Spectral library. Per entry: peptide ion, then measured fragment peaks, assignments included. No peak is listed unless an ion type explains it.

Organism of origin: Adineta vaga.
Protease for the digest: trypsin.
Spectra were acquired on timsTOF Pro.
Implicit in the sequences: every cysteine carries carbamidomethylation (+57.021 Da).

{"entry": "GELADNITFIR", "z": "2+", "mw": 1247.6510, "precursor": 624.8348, "ms2": {"282.15": [2, "b3-H2O"],"288.20": [5, "y2"],"300.16": [20, "b3"],"371.19": [3, "b4"],"414.20": [7, "internal-LADN"],"418.25": [2, "y3-NH3"],"431.22": [3, "y7-NH3 2+"],"435.27": [8, "y3"],"468.22": [3, "b5-H2O"],"486.22": [2, "b5"],"531.81": [6, "y9 2+"],"536.32": [60, "y4"],"583.24": [4, "b6-NH3"],"649.40": [35, "y5"],"696.32": [2, "b7-NH3"],"763.45": [32, "y6"],"878.47": [79, "y7"],"931.50": [5, "y8-H2O"],"949.51": [100, "y8"],"1045.58": [3, "y9-NH3"],"1062.60": [35, "y9"]}}
ID confidence: 0.99

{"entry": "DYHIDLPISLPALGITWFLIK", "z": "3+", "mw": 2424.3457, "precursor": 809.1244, "ms2": {"339.20": [1, "internal-PALG"],"416.16": [4, "b3"],"452.28": [2, "internal-PALGI"],"520.35": [2, "y4"],"527.76": [7, "b9 2+"],"529.24": [5, "b4"],"575.30": [10, "b10-H2O 2+"],"632.83": [3, "b11 2+"],"644.27": [12, "b5"],"686.42": [2, "y12 2+"],"706.43": [8, "y5"],"757.35": [29, "b6"],"807.47": [6, "y6"],"854.41": [10, "b7"],"920.56": [10, "y7"],"967.49": [12, "b8"],"977.58": [27, "y8"],"1036.51": [48, "b9-H2O"],"1054.53": [17, "b9"],"1090.66": [12, "y9"],"1149.59": [14, "b10-H2O"],"1161.71": [5, "y10"],"1167.61": [26, "b10"],"1258.76": [100, "y11"],"1505.80": [9, "b14"],"1719.91": [3, "b16"]}}
ID confidence: 0.99

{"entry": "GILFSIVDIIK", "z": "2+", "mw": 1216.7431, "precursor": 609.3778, "ms2": {"260.20": [1, "y2"],"284.20": [10, "b3"],"300.19": [2, "internal-SIV"],"328.19": [5, "internal-IVD"],"330.18": [4, "internal-LFS-H2O"],"348.19": [4, "internal-LFS"],"373.28": [5, "y3"],"415.22": [18, "internal-SIVD"],"441.27": [2, "internal-IVDI"],"447.26": [2, "internal-FSIV"],"470.29": [1, "y4-H2O"],"488.31": [19, "y4"],"515.32": [4, "y9-H2O 2+"],"587.38": [25, "y5"],"700.46": [25, "y6"],"787.49": [100, "y7"],"916.55": [8, "y8-H2O"],"934.56": [70, "y8"],"1047.65": [32, "y9"]}}
ID confidence: 0.99

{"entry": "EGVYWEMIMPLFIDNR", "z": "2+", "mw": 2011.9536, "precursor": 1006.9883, "ms2": {"404.19": [11, "y3"],"449.21": [7, "b4"],"479.19": [7, "internal-YWE"],"517.27": [8, "y4"],"560.25": [6, "internal-WEMI"],"635.28": [15, "b5"],"664.35": [15, "y5"],"746.32": [9, "b6-H2O"],"764.33": [28, "b6"],"874.48": [100, "y7"],"895.37": [22, "b7"],"990.43": [5, "b8-H2O"],"1118.61": [27, "y9"],"1139.49": [6, "b9"],"1249.63": [21, "y10"]}}
ID confidence: 0.99